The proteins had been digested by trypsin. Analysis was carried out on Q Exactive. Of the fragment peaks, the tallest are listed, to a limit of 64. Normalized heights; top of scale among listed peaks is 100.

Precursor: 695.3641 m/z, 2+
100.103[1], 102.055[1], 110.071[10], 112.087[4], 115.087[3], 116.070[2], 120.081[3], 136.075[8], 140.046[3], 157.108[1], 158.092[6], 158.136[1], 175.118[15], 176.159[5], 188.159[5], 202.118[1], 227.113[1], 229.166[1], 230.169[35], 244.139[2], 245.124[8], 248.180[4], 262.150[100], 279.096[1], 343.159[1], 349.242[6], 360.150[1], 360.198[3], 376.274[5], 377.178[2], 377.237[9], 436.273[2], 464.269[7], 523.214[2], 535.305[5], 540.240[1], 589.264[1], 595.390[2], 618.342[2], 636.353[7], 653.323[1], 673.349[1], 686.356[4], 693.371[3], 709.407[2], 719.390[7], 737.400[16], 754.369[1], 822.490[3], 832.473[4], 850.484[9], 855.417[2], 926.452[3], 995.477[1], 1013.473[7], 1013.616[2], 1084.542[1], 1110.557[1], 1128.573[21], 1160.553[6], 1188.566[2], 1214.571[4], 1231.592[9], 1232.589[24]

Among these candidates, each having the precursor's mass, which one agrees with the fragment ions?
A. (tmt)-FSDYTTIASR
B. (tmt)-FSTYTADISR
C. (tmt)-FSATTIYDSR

The answer is C.

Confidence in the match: confident
Annotation:
262.150  y2
230.169  tag ion
1128.573  b8
737.400  b5
175.118  y1
377.237  b1
850.484  b6
245.124  y2-NH3
136.075  Y immonium
719.390  b5-H2O
636.353  b4
464.269  b2
158.092  y1-NH3
349.242  a1
535.305  b3
832.473  b6-H2O
112.087  R-NH3 immonium
686.356  precursor-H2O²⁺
926.452  y8
822.490  a6
120.081  F immonium
523.214  y4-NH3
709.407  a5
855.417  y7
618.342  b4-H2O
244.139  y2-H2O
377.178  y3
436.273  a2
1110.557  b8-H2O
360.150  y3-NH3
279.096  int YD
754.369  y6
653.323  y5
540.240  y4
157.108  y1-H2O
995.477  y9-H2O